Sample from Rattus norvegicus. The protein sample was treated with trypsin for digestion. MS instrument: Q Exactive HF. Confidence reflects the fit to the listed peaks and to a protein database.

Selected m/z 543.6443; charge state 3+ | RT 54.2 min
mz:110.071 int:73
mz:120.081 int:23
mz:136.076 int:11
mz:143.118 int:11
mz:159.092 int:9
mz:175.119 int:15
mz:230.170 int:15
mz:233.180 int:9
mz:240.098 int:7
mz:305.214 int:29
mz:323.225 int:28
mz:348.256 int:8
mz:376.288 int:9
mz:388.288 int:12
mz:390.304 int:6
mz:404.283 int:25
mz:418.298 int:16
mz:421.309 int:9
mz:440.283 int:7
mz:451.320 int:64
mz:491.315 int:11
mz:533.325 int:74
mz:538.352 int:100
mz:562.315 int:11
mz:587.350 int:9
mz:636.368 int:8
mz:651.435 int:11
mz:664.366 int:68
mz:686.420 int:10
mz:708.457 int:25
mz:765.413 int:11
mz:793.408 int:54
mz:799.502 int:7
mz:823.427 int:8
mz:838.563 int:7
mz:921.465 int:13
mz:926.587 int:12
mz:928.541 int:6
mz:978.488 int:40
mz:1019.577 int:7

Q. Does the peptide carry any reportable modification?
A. Yes; a TMTpro tag on the N-terminus and a TMTpro tag on K9.

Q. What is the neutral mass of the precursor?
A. 1627.911 Da; that is (m/z − 1.00728) times 3.

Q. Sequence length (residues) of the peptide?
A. It has 9 residues.

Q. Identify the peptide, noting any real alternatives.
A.
1. [+304.2071]-VEMEQGLSK[+304.2071] (99%)

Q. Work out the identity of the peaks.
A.
ion	m/z
y2	538.352
b2	533.325
b3	664.366
y1	451.320
b4	793.408
b6	978.488
tag ion	305.214
y4	708.457
b1	404.283
b5	921.465
y3	651.435
a4	765.413
a1	376.288
a3	636.368

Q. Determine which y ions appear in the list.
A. y1, y2, y3 and y4.